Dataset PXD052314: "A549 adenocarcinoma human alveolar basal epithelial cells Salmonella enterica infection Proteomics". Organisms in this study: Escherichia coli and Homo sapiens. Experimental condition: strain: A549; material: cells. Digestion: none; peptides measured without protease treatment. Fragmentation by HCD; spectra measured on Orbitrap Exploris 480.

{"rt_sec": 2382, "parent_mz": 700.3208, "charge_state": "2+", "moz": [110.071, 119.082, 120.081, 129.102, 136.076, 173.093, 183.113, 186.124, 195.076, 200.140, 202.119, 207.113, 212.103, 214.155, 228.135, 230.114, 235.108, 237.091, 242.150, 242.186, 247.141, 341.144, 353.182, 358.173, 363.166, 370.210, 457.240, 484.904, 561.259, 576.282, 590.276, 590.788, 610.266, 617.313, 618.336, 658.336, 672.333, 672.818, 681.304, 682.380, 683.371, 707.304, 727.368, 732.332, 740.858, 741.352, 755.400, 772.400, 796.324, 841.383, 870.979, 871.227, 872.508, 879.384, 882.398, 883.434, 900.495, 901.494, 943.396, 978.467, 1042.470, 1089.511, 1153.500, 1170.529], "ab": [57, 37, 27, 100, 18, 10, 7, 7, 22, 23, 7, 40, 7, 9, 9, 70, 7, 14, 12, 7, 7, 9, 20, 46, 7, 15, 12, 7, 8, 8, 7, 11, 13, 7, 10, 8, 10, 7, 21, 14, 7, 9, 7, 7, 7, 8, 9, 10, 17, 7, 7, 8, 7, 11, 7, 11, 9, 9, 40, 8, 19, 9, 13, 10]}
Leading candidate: TQQVFDAKNM[Oxidation]MA (prob. 0.55) / TQQVFDAKNMM[Oxidation]A (prob. 0.45)
Same sequence; the site is what is uncertain.
Protein match: Tubulin beta chain (TUBB, P07437) | Residues: 290-301 | Taxon: Homo sapiens
Fragment matches (first sequence):
mz,ion
120.081,immonium F
202.119,a2
212.103,b2-H2O
230.114,b2
341.144,b3-NH3
358.173,b3
457.240,b4
590.276,b10++
610.266,y5
681.304,y6
732.332,y7-CH4SO
796.324,y7
943.396,y8
978.467,y9-CH4SO
1042.470,y9
1153.500,y10-NH3
1170.529,y10